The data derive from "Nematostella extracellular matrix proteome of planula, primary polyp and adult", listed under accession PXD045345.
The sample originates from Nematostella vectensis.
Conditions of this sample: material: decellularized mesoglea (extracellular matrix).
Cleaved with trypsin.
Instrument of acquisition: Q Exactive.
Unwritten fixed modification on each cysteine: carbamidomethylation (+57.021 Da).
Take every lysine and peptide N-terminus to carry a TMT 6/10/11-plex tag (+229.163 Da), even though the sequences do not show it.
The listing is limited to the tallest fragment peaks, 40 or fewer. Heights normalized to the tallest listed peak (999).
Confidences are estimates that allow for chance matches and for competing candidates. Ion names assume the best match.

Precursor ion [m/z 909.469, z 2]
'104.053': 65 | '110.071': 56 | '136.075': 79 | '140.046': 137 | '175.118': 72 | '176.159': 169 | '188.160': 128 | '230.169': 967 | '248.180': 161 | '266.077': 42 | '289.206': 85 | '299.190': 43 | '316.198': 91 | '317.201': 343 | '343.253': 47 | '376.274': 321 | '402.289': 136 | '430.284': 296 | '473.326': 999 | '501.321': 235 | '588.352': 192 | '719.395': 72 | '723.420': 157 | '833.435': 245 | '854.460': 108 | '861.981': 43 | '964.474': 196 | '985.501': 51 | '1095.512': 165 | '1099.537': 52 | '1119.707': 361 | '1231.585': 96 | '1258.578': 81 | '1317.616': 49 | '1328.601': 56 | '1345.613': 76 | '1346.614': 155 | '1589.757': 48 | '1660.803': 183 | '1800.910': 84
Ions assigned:
- imm M, 104.053
- imm Y, 136.075
- cleaved tag, 230.169
- a1, 289.206
- b1, 317.201
- y1, 376.274
- a2, 402.289
- b2, 430.284
- y2, 473.326
- b3, 501.321
- b4, 588.352
- b5, 719.395
- y4, 723.420
- b6, 833.435
- y5, 854.460
- b7, 964.474
- y6, 985.501
- b8, 1095.512
- y7, 1099.537
- b9, 1258.578
- y9, 1317.616
- b10, 1345.613
Match: SLASMNMMYSPK
Probability correct: 99%
Mods: only the fixed ones; Elemental formula: C73[13C]8H134N16[15N]2O22S3; Explained intensity: 72%; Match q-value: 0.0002; Observed mass: 1816.923 Da